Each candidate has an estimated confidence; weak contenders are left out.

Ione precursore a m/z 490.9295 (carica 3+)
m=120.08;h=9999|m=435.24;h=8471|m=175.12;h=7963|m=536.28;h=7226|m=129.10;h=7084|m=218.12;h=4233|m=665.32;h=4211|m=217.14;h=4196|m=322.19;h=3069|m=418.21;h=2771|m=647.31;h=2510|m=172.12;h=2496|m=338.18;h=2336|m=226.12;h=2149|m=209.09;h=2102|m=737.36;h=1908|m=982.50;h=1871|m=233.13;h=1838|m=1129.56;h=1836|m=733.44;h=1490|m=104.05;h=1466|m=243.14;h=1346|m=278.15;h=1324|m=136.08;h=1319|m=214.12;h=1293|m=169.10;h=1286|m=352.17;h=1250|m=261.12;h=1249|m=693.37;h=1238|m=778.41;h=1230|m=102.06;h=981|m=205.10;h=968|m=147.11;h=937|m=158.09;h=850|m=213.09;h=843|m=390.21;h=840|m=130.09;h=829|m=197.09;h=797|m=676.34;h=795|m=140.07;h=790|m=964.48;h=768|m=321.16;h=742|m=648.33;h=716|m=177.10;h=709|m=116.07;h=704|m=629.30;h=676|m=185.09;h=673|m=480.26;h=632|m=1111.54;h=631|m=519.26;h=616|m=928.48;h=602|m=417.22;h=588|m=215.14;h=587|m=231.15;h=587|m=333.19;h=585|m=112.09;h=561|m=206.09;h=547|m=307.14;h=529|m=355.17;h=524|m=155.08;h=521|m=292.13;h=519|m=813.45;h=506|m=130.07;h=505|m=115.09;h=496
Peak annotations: 175.12 = y1 +R; 338.18 = y2 +Y; 435.24 = y3 +P; 218.12 = y3^2; 536.28 = y4 +T; 665.32 = y5 +E; 778.41 = y6 +I; 982.50 = y8 +GF; 1129.56 = y9 +F; 214.12 = b2 +VN; 693.37 = b6; 158.09 = y1-NH3; 321.16 = y2-NH3; 417.22 = y3-H2O; 418.21 = y3-NH3; 519.26 = y4-NH3; 647.31 = y5-H2O; 964.48 = y8-H2O; 197.09 = b2-NH3; 676.34 = b6-NH3; 177.10 = internal-FG-CO; 205.10 = internal-FG; 233.13 = internal-PY-CO; 243.14 = internal-NK; 261.12 = internal-PY; 333.19 = internal-KFG; 352.17 = internal-FGF; 480.26 = internal-KFGF; 102.06 = imm(E); 112.09 = imm(R-NH3); 120.08 = imm(F); 136.08 = imm(Y)
What it could be:
1. VNKFGFIETPYR, probability 99%
Modified residues: none
Formula: C70H103N17O18
Theoretical neutral mass: 1469.7667 Da
Error: -0.0 ppm
Share of listed intensity explained: 64%
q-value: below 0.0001
Source protein: DNA-directed RNA polymerase subunit beta (rpoB, A0A0B6AKT8)
Residues the ladder does not order: V1-N2, G5-F6

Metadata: Species: Priestia megaterium NBRC 15308 = ATCC 14581. Enzyme used for proteolysis: trypsin. Acquisition instrument: Q Exactive.